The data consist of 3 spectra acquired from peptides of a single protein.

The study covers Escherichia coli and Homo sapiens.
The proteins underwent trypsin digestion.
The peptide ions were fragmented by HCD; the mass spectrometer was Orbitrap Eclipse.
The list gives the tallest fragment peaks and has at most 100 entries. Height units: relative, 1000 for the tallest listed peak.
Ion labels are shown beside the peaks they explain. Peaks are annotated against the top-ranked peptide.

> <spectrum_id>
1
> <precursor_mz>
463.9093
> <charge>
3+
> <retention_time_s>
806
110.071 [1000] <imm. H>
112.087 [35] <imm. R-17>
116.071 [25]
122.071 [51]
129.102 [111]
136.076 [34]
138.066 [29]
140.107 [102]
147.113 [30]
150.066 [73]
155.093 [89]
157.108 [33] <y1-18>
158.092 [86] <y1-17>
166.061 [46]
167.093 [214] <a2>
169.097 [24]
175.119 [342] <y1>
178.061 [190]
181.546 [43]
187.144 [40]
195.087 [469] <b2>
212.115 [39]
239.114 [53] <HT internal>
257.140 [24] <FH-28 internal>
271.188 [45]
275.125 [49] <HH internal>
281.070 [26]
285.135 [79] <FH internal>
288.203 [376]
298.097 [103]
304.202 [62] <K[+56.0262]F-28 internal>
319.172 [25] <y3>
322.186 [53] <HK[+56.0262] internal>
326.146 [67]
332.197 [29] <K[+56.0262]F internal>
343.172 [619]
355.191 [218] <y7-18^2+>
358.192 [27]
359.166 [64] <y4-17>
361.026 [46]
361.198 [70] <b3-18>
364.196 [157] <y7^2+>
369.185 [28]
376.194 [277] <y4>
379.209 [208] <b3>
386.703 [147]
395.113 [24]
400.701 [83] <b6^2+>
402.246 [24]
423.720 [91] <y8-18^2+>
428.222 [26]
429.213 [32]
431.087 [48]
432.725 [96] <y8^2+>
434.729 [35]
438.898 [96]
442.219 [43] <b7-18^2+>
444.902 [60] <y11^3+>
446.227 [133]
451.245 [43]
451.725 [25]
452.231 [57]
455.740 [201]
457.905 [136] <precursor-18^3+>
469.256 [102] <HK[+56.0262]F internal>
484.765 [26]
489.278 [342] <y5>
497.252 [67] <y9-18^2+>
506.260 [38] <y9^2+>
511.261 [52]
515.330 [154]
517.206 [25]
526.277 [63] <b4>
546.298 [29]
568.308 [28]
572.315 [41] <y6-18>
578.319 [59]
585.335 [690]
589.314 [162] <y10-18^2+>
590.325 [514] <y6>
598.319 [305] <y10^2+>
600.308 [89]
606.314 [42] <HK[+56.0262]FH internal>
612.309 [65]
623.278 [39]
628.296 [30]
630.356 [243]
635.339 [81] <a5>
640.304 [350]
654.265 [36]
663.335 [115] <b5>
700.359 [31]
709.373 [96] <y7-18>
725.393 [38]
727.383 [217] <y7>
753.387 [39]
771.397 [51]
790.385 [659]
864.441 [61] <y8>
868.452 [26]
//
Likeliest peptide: GHK[+56.0262]FHHTIGGSR, fairly confident, 90%

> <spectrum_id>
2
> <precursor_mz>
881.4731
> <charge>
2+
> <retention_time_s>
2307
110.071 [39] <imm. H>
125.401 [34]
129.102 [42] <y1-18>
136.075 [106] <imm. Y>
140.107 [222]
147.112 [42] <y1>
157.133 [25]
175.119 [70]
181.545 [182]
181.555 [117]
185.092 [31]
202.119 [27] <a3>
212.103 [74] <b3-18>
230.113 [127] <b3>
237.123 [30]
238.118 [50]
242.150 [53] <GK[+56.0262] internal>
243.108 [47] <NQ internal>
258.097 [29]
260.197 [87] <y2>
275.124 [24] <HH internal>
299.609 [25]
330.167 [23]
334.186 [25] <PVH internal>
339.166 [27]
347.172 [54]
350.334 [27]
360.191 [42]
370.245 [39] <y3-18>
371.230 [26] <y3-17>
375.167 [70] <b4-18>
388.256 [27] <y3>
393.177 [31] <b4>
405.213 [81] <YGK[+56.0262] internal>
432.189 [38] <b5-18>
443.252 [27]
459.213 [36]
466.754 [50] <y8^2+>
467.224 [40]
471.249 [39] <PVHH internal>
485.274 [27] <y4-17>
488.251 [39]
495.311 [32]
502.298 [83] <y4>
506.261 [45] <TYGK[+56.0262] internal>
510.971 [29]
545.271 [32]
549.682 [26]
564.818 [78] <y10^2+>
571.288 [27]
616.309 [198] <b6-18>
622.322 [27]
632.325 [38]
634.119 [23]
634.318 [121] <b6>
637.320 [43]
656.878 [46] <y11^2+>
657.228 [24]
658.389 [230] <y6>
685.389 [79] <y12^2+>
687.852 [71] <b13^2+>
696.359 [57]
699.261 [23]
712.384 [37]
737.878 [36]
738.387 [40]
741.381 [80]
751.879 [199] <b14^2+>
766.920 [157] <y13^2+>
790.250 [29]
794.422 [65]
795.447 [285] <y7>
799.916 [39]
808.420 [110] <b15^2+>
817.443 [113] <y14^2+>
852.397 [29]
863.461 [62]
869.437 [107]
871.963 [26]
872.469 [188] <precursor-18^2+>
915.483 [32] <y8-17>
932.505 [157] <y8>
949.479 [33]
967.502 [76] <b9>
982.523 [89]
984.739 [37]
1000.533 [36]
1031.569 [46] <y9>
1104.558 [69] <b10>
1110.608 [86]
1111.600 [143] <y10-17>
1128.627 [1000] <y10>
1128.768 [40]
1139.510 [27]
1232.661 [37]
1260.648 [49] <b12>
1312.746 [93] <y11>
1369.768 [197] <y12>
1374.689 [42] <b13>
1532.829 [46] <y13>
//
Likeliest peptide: GATYGK[+56.0262]PVHHGVNQLK, fairly confident, 90%

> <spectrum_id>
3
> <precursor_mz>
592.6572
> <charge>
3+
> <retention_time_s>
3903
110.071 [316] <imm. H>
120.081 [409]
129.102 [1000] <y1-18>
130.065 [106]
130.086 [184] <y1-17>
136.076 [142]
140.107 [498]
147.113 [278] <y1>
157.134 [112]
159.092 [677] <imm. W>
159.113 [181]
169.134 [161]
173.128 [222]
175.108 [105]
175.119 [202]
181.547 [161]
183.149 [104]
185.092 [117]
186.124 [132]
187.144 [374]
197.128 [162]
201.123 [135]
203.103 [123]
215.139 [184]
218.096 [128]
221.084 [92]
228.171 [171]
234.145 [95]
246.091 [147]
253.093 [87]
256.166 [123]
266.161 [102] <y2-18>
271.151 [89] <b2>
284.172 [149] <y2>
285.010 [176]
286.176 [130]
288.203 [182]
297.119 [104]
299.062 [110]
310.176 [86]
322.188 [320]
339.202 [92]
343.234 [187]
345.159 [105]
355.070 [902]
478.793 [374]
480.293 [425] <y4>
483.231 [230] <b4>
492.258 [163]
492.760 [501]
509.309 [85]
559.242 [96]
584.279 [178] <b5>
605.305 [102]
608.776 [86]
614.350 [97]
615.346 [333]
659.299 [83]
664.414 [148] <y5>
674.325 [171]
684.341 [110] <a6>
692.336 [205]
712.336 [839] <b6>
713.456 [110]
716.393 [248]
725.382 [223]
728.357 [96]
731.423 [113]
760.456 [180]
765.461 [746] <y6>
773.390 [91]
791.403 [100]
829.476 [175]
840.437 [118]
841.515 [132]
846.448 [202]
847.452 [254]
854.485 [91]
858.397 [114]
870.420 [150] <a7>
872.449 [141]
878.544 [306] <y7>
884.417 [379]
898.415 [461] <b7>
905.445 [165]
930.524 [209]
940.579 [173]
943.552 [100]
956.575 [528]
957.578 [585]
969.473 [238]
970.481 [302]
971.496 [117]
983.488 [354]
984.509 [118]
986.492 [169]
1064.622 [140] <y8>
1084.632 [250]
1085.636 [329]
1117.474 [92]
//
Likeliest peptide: RNPDTQWITK[+56.0262]PVHK, fairly confident, 90%

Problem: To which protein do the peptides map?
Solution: Large ribosomal subunit protein eL15 (RPL15, P61313, Homo sapiens).

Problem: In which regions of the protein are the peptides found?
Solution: GATYGKPVHHGVNQLK (78-93), RNPDTQWITKPVHK (144-157), GHKFHHTIGGSR (177-188).

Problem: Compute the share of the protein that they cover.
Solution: Covered residues: 42/204 (21%).